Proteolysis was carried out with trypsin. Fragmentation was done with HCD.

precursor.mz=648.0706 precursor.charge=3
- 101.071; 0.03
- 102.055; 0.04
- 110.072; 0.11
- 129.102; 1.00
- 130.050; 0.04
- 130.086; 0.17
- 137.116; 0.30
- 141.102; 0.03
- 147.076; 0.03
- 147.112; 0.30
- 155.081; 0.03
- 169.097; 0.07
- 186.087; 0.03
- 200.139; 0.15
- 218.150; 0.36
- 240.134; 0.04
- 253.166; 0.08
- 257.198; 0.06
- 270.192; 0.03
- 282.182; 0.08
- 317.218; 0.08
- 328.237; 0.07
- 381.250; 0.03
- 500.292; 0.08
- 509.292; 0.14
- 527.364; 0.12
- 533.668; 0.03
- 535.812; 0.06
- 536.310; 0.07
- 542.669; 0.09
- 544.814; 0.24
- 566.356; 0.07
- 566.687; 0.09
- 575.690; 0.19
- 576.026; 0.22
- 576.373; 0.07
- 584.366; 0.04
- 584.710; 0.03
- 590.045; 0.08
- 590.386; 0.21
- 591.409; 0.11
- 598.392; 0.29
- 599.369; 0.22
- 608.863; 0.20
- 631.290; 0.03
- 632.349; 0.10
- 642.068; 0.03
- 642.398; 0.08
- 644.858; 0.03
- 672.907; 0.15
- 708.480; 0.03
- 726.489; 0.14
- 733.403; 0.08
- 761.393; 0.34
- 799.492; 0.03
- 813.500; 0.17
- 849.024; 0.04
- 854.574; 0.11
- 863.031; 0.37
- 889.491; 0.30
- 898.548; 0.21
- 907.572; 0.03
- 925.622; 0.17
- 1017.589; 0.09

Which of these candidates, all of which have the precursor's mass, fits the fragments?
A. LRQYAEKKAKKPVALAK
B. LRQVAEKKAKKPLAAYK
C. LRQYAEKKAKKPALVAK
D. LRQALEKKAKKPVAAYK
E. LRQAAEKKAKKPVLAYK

Answer: C
Matched b and y ions stand at 19 for A, 3 for B, 21 for C, 3 for D and 3 for E.

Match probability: 0.99
Peak assignments:
| m/z | ion |
|---|---|
| 101.071 | imm. Q |
| 102.055 | imm. E |
| 129.102 | y1-H2O |
| 130.086 | y1-NH3 |
| 141.102 | internal PA-CO |
| 147.112 | y1 |
| 169.097 | internal PA |
| 200.139 | y2-H2O |
| 218.150 | y2 |
| 253.166 | b2-NH3 |
| 257.198 | internal KK |
| 270.192 | b2 |
| 282.182 | internal PAL |
| 317.218 | y3 |
| 328.237 | internal KKA |
| 381.250 | internal PALV |
| 500.292 | b8-H2O^2+ |
| 509.292 | b8^2+ |
| 527.364 | y10^2+ |
| 535.812 | b9-H2O^2+ |
| 536.310 | b9-H2O^2+ iso1 |
| 544.814 | b9^2+ |
| 591.409 | y11^2+ |
| 598.392 | y6 |
| 608.863 | b10^2+ |
| 632.349 | b5 |
| 642.068 | parent-H2O^3+ |
| 642.398 | parent-NH3^3+ |
| 672.907 | b11^2+ |
| 726.489 | y7 |
| 733.403 | a6 |
| 761.393 | b6 |
| 813.500 | b14^2+ |
| 854.574 | y8 |
| 863.031 | b15^2+ |
| 889.491 | b7 |
| 898.548 | b16^2+ |
| 925.622 | y9 |
| 1017.589 | b8 |